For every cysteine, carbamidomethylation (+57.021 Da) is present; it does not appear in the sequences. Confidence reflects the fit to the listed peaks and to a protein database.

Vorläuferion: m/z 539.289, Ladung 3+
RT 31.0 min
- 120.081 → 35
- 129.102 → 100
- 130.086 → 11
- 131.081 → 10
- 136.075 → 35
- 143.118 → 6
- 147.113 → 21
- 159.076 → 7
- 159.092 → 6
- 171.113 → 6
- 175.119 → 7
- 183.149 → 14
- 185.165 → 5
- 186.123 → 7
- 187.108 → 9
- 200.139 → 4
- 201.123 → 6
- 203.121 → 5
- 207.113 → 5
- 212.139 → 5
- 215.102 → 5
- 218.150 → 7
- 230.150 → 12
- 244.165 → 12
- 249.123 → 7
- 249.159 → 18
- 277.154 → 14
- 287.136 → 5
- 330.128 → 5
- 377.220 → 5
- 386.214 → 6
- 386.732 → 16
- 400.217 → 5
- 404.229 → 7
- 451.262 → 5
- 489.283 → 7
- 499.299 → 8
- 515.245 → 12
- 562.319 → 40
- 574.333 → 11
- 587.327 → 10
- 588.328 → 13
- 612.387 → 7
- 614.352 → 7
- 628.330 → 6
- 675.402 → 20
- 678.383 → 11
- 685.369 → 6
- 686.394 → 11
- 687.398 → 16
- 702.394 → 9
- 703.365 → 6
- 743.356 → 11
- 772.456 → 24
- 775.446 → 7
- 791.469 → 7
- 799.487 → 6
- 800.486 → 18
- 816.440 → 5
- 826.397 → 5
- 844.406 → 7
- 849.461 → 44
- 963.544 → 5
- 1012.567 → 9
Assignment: GKDVDIDTPIGSGTIK
Match confidence: near certain
Modifications: none
Formula: C69H118N18O26
Matched intensity: 39%
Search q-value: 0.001
Precursor neutral mass: 1614.845 Da
Residues the ladder does not order: G1-K2, D3-V4, G11-I15
Peak labels: 129.102: y1-H2O, 130.086: y1-NH3, 147.113: y1, 186.123: b2, 201.123: y4-NH3++, 249.123: b5-H2O++, 330.128: int. DVD, 386.732: y8++, 400.217: b4, 515.245: b5, 562.319: y6, 628.330: b6, 675.402: y7, 743.356: b7, 772.456: y8, 826.397: b8-H2O, 844.406: b8

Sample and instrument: For digestion, trypsin was used. Spectra were acquired by HCD fragmentation; the instrument was Q Exactive HF.